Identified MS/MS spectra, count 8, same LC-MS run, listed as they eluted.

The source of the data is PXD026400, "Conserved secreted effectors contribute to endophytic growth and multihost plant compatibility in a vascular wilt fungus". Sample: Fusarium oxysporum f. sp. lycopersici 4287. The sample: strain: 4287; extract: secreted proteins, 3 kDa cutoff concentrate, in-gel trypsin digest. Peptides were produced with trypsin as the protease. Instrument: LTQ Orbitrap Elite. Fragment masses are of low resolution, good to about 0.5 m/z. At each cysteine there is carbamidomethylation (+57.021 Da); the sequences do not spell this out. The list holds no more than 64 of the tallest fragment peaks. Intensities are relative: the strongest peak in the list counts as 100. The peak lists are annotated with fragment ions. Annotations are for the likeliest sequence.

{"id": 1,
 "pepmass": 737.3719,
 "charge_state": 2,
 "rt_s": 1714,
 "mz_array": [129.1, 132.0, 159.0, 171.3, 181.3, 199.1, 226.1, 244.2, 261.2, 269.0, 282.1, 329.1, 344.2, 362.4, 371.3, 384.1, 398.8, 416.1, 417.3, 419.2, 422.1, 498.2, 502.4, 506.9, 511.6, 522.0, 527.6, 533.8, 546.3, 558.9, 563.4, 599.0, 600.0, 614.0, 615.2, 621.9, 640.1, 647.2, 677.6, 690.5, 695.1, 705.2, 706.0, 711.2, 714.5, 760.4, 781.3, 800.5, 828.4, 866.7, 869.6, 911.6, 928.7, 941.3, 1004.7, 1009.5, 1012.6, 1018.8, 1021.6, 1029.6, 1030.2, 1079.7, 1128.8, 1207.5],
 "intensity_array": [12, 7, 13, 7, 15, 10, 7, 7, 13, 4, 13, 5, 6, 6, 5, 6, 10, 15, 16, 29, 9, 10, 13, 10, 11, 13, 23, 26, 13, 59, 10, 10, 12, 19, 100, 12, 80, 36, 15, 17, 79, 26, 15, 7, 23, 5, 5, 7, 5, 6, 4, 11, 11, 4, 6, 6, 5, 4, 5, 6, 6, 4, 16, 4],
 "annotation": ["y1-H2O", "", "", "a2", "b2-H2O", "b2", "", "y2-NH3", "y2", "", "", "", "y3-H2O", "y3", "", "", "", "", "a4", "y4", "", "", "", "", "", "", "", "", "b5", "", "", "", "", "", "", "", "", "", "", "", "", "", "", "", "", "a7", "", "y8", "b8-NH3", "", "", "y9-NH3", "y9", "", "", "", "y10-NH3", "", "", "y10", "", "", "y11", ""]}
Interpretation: TPM[Oxidation]VTQNGPIGTNK (prob. 90%)
Matched intensity: 21%

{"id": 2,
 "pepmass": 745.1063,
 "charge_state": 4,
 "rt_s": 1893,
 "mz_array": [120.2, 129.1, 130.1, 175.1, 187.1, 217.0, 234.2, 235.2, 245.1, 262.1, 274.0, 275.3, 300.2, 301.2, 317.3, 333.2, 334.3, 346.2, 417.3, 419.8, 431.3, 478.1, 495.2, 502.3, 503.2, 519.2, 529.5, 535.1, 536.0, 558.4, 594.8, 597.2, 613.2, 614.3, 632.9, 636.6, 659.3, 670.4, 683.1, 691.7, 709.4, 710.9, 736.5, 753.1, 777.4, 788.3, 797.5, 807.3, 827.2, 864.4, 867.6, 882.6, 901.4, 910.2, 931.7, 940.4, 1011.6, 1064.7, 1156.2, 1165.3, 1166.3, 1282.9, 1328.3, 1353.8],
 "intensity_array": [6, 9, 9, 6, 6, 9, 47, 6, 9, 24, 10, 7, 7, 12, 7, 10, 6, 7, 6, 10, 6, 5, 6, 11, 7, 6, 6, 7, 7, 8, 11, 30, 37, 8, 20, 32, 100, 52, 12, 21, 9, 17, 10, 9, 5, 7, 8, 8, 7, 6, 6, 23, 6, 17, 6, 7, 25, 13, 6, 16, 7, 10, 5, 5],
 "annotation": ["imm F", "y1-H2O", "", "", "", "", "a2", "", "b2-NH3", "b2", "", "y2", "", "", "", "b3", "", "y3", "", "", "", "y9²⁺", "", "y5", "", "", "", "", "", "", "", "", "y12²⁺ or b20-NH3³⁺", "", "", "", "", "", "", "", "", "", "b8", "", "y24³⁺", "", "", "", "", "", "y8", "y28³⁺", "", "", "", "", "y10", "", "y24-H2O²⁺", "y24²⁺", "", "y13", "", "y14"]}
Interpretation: NFAGGSDSDGQGHGTHVAGTIGSTTYGVAKK (prob. 90%)
Matched intensity: 33%

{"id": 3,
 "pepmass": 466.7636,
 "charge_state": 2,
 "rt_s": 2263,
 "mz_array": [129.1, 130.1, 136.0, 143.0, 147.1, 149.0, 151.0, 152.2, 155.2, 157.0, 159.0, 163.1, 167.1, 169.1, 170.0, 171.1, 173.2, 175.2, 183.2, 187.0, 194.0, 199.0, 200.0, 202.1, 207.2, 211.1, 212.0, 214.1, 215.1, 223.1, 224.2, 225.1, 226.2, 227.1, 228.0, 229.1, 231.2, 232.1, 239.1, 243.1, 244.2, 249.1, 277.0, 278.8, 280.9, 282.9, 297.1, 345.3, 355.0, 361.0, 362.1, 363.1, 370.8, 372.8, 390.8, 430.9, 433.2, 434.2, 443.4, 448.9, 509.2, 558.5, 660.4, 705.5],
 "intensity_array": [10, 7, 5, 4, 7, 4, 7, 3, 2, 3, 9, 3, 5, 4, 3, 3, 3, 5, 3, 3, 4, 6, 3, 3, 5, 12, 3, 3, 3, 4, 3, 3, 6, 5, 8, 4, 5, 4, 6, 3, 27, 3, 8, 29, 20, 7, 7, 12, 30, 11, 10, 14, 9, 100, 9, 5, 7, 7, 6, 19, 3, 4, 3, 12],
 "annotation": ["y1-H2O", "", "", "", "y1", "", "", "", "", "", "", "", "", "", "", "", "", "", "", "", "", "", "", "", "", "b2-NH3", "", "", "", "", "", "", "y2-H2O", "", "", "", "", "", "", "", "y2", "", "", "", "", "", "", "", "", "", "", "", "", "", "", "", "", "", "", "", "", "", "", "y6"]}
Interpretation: VQFSNLPK (prob. 90%)
Matched intensity: 14%

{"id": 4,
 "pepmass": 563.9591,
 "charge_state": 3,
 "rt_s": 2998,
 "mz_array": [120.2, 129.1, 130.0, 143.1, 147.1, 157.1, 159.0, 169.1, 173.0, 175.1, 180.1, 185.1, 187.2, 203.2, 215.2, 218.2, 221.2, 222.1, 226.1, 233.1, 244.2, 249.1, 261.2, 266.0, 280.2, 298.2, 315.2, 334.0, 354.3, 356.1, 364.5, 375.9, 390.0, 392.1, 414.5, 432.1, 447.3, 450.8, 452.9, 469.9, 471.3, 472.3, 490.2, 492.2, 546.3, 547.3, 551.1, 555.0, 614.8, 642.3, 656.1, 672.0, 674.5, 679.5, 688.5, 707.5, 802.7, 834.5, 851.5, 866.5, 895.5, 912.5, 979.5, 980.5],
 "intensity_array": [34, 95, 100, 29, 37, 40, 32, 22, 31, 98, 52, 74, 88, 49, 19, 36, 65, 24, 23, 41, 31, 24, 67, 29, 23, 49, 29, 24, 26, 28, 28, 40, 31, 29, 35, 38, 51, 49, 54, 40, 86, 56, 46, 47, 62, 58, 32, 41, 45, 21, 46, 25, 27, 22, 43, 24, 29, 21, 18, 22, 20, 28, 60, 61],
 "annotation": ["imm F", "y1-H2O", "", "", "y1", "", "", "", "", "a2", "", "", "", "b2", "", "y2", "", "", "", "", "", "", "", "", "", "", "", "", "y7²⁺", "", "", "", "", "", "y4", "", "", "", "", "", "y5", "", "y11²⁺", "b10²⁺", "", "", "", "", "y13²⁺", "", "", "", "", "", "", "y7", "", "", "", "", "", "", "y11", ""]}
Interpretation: TTLM[Oxidation]TFGGGTHVGPVAK (prob. 99%)
Matched intensity: 27%

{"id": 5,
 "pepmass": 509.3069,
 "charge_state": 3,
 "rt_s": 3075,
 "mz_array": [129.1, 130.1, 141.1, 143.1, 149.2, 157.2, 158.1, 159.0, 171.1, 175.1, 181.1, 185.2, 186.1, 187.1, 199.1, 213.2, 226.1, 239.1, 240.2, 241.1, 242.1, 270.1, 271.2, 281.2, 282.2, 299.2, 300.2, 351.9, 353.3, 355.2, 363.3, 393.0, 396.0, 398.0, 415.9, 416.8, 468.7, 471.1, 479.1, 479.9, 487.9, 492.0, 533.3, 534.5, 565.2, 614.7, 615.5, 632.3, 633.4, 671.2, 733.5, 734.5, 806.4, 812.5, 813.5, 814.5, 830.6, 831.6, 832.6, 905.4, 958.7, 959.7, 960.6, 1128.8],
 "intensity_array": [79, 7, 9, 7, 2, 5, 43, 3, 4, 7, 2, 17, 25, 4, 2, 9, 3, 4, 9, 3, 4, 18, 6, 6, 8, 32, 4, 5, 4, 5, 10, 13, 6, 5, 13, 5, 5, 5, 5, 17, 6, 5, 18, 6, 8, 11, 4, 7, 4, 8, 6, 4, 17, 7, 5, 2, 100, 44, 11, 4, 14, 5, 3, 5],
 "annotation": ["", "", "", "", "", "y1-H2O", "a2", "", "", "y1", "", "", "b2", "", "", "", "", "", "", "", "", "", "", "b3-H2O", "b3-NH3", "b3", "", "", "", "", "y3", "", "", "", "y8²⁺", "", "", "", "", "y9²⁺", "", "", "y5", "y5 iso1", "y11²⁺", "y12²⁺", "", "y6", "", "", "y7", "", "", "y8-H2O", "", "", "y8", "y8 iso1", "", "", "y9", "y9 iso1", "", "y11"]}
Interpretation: NALVGIKPTVGLTSR (prob. 99%)
Matched intensity: 55%

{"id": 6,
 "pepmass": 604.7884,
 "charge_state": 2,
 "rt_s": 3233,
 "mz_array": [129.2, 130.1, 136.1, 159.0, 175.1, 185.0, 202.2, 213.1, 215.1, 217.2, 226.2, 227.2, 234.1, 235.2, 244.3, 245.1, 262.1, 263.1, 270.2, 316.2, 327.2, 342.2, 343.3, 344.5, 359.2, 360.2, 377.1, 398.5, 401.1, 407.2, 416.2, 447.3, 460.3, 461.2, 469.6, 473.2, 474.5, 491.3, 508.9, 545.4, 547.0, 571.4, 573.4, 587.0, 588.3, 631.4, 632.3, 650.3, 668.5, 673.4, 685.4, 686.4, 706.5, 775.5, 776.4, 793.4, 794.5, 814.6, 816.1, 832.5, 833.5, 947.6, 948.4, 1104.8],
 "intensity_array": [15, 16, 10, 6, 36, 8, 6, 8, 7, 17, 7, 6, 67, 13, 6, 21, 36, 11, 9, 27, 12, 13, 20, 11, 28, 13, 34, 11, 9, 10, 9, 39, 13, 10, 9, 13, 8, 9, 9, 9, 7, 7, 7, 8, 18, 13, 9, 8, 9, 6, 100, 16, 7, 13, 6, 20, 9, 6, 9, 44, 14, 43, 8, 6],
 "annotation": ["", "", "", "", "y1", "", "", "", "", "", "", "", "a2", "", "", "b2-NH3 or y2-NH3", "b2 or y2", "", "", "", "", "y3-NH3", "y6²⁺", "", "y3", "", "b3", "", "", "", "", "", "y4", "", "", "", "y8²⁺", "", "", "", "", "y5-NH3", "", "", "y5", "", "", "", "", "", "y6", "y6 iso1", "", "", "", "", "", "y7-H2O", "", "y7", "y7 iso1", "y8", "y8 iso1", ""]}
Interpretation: NFDFPQTPSR (prob. 99%)
Matched intensity: 53%

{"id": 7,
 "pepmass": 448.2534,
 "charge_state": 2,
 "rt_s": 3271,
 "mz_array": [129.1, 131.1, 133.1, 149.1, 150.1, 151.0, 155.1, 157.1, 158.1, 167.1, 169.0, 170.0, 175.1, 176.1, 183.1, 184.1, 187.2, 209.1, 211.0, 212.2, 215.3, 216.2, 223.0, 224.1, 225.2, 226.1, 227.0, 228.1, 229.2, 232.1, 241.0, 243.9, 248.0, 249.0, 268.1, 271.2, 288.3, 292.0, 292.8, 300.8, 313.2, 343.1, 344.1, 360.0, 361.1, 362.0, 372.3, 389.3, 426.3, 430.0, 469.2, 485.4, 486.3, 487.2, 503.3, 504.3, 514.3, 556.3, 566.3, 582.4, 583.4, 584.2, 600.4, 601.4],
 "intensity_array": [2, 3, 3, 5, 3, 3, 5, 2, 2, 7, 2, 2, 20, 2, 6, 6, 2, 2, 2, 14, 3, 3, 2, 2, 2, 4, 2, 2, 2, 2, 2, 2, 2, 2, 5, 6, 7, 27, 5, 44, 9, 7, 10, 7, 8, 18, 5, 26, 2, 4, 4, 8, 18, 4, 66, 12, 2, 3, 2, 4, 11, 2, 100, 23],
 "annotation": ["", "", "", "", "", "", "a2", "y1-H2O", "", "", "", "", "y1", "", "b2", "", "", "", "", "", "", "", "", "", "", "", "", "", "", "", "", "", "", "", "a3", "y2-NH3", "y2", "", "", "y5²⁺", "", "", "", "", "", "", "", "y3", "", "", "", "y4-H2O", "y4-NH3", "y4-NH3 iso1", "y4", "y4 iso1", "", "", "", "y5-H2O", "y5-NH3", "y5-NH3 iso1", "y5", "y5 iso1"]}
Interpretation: [Gln->pyro-Glu]-QAIPNTIR (prob. 99%)
Matched intensity: 64%

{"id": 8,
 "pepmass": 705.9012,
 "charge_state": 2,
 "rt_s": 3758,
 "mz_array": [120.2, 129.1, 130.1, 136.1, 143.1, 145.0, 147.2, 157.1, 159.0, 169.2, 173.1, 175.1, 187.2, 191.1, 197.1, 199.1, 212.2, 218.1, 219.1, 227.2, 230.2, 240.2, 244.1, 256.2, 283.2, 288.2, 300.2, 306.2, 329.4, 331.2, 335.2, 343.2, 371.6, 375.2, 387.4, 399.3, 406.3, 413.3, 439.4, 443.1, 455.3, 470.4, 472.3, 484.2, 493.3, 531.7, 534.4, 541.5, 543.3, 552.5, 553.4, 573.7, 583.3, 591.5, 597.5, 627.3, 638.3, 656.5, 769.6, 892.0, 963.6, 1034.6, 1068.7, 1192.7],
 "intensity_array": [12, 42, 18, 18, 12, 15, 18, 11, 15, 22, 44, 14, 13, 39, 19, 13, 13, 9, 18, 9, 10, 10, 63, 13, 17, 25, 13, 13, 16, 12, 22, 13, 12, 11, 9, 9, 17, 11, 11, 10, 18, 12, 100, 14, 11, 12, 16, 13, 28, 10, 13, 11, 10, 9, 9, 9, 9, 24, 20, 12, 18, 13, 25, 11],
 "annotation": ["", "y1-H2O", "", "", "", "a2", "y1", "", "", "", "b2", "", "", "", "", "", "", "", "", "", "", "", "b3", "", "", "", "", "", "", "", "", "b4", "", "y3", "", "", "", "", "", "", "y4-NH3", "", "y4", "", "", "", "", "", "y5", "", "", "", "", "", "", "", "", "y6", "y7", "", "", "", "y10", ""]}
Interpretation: TAAVGEILLAPNNK (prob. 99%)
Matched intensity: 38%